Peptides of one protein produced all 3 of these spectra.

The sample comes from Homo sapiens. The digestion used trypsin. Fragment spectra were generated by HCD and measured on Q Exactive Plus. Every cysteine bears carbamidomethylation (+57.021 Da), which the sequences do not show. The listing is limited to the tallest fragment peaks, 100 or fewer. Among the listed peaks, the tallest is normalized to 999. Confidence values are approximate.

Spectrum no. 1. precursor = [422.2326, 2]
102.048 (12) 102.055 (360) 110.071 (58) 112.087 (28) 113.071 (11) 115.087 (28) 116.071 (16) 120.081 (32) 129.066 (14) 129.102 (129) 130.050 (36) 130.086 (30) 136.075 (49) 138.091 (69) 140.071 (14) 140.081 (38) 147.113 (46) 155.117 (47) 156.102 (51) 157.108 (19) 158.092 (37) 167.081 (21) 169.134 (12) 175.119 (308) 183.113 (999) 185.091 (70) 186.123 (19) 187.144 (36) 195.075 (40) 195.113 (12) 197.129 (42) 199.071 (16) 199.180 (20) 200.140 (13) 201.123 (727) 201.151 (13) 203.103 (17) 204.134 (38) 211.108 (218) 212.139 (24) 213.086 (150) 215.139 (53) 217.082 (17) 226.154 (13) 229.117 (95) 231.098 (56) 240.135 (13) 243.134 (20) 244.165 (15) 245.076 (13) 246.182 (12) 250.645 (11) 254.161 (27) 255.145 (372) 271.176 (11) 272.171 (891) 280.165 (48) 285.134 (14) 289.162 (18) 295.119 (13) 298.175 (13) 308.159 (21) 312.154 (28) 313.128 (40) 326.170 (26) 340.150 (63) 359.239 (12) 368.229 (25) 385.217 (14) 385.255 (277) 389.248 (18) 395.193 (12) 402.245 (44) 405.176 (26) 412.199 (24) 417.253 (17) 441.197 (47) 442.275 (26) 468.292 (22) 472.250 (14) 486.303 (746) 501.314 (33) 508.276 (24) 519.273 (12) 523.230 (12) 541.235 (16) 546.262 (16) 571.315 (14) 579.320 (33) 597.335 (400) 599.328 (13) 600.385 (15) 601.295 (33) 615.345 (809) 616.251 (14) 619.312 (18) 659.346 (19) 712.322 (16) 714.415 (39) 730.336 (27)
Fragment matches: 102.06 a1 | 112.09 R-NH3 immonium | 157.11 y1-H2O | 158.09 y1-NH3 | 175.12 y1 | 187.14 int. TL-CO | 197.13 int. TL-H2O | 201.12 a2 | 203.10 int. ET-CO | 211.11 b2-H2O | 213.09 int. ET-H2O | 215.14 int. TL | 229.12 b2 | 231.10 int. ET | 254.16 y2-H2O | 255.15 y2-NH3 | 272.17 y2 | 340.15 b3-H2O | 368.23 y3-NH3 | 385.26 y3 | 441.20 b4-H2O | 468.29 y4-H2O | 486.30 y4 | 597.34 y5-H2O | 615.35 y5 | 714.42 y6
Best hit: EVETLPR, firm

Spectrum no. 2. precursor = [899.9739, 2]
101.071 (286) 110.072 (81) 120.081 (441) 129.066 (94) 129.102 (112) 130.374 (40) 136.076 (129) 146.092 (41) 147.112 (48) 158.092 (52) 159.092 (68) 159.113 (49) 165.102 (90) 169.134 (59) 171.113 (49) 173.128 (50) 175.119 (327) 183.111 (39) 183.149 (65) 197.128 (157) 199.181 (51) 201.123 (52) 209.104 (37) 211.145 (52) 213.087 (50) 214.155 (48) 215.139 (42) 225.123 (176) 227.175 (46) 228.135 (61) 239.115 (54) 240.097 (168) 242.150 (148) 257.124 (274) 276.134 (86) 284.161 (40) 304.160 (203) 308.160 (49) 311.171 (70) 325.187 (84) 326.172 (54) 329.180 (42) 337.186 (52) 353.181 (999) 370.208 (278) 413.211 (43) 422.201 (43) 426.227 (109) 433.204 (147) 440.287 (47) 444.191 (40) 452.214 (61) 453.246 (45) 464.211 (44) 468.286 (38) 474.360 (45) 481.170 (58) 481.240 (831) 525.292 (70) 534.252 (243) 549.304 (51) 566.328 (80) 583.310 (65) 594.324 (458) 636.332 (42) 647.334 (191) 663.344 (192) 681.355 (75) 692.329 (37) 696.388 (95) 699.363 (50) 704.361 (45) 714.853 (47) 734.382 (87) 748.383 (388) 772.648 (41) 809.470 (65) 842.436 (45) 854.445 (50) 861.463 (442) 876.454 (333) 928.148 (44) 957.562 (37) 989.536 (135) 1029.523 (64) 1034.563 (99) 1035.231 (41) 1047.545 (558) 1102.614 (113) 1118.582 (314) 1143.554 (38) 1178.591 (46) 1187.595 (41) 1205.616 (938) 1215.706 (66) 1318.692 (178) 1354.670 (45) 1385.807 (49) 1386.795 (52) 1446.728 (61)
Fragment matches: 101.07 Q immonium | 158.09 y1-NH3 | 159.09 W immonium | 173.13 int. LS-CO | 175.12 y1 | 183.11 int. LS-H2O | 197.13 a2 | 201.12 int. LS | 214.16 int. LQ-CO | 215.14 int. LT | 225.12 b2 | 242.15 int. LQ | 257.12 int. QQ | 304.16 y2 | 311.17 int. QLS-H2O | 325.19 a3 | 329.18 int. QLS | 353.18 b3 | 370.21 int. LQQ | 433.20 y3 | 453.25 a4 | 464.21 b4-NH3 | 481.24 b4 | 534.25 y4 | 566.33 a5 | 594.32 b5 | 647.33 y5 | 663.34 b6-H2O | 681.36 b6 | 734.38 b7-H2O | 748.38 y6 | 861.46 y7 | 1047.55 y8 | 1118.58 y9 | 1187.60 y10-H2O | 1205.62 y10 | 1318.69 y11
Best hit: [Gln->pyro-Glu]-QLQQLSAWLTLTEER, firm

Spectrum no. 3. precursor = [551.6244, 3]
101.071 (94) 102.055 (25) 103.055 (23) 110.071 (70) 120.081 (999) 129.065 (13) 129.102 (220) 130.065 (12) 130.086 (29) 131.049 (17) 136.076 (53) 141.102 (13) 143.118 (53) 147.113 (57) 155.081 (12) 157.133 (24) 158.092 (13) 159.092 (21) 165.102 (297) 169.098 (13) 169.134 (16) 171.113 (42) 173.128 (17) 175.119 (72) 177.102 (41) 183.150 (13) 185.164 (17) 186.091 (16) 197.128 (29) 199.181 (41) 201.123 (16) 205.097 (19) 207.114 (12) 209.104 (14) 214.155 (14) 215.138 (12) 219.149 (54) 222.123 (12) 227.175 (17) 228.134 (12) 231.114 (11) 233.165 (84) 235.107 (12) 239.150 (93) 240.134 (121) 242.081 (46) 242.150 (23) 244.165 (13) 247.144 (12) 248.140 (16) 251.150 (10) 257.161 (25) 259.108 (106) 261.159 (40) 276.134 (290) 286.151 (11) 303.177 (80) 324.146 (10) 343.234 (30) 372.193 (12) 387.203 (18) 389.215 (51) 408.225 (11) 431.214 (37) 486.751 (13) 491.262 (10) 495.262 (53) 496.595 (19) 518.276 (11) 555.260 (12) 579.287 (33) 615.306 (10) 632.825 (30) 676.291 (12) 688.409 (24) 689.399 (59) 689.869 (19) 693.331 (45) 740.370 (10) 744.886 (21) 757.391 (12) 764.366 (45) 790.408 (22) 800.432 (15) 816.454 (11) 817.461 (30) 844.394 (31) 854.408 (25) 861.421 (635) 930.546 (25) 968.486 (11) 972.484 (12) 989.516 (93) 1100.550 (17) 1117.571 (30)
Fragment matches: 101.07 Q immonium | 102.06 E immonium | 120.08 F immonium | 141.10 int. PA-CO | 158.09 y1-NH3 | 169.10 int. PA | 175.12 y1 | 214.16 int. QL-CO | 233.17 int. LF-CO | 242.15 int. QL | 248.14 a2 | 257.16 int. QK | 259.11 b2-NH3 | 261.16 int. LF | 276.13 b2 | 286.15 y2-NH3 | 303.18 y2 | 372.19 b3-NH3 | 389.22 b3 | 431.21 y7^2 | 486.75 y8-NH3^2 | 495.26 y8^2 | 518.28 b4-H2O | 579.29 y4 | 632.83 y10^2 | 693.33 y5 | 744.89 y12-NH3^2 | 764.37 y6 | 844.39 y7-NH3 | 861.42 y7 | 972.48 y8-NH3 | 989.52 y8 | 1100.55 y9-NH3 | 1117.57 y9
Best hit: FQLFQKPANFEQR, firm

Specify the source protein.
Utrophin (UTRN, P46939).